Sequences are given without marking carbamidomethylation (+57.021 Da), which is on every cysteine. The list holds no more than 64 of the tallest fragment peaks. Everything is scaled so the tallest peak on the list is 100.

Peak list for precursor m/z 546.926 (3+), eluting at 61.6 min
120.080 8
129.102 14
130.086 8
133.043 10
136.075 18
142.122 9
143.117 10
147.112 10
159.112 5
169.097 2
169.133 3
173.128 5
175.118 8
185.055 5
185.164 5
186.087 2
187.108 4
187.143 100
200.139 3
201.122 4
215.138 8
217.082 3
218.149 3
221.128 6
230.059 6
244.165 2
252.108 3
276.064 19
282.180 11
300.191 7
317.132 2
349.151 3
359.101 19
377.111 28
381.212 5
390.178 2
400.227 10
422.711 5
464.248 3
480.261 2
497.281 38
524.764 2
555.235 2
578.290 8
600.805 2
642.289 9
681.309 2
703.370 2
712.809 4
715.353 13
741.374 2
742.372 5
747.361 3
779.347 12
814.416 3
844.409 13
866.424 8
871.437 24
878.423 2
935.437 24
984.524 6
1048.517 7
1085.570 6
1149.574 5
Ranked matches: {"TICDTIGVHNM(ox)YAK": "99%"}
Formula: C69H111N19O23S2
Theoretical neutral mass: 1637.7542 Da
Explained intensity: 62%
Bond coverage: 10 of 13
Measured neutral mass: 1637.756 Da
Peak identities:
ion	m/z
y(1)	147.11
y(2)	218.15
y(3)	381.21
y(5)	642.29
y(6)	779.35
y(6)++	390.18
y(7)	878.42
y(8)	935.44
y(9)	1048.52
y(9)++	524.76
y(10)	1149.57
y(12)++	712.81
b(2)	215.14
y(1)-H2O	129.10
y(1)-NH3	130.09
y(2)-H2O	200.14
y(2)-NH3	201.12
y(4)-CH4SO	464.25
y(5)-CH4SO	578.29
y(6)-CH4SO	715.35
y(7)-CH4SO	814.42
y(8)-CH4SO	871.44
y(9)-CH4SO	984.52
y(10)-CH4SO	1085.57
a(2)	187.14
internal-CDT-H2O	359.10
internal-CDT	377.11
immonium C(cam)	133.04
immonium Y	136.08

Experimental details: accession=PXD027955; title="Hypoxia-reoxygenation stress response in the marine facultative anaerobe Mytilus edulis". The sample material stems from Mytilus edulis. Sample conditions: material: digestive gland mitochondria; extract: phosphoprotein enrichment; treatment: hypoxia-reoxygenation (10 min anoxia, 15 min reoxygenation). Enzymatic digestion was performed using trypsin. The experiment used Q Exactive as its mass spectrometer.